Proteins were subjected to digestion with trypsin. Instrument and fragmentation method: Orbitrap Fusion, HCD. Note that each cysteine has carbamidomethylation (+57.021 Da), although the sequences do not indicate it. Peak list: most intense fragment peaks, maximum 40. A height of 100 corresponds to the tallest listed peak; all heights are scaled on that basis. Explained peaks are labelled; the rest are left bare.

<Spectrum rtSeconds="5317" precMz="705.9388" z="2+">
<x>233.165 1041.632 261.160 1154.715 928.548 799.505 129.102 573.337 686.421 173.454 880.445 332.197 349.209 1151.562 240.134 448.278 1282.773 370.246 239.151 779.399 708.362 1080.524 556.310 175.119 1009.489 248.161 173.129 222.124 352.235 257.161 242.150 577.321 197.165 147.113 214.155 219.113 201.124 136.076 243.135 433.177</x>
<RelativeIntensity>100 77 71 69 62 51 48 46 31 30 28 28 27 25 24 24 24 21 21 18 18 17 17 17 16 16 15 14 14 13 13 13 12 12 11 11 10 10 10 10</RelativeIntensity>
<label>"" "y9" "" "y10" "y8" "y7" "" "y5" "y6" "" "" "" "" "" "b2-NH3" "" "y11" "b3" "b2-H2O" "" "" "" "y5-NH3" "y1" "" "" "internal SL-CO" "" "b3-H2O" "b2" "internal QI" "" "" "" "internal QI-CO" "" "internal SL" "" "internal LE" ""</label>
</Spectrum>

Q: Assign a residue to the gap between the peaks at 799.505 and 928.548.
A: Gap: 129.043 | Match: glutamate (E) | Residue mass: 129.043

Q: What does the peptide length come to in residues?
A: The peptide is 12 residues long.

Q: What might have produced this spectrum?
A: KQILEILPTSLR
Confidence in the match: 0.99
Competing matches: nothing close
Looks chimeric with: LFAAETAMEVTTK (2+, m/z 706.36): y1 147.113, y2 248.161, b2 261.160, b3 332.197, y3 349.209, y4 448.278, y5 577.321, y6 708.362, y7 779.399, y8 880.445, y9 1009.489, y10 1080.524, y11 1151.562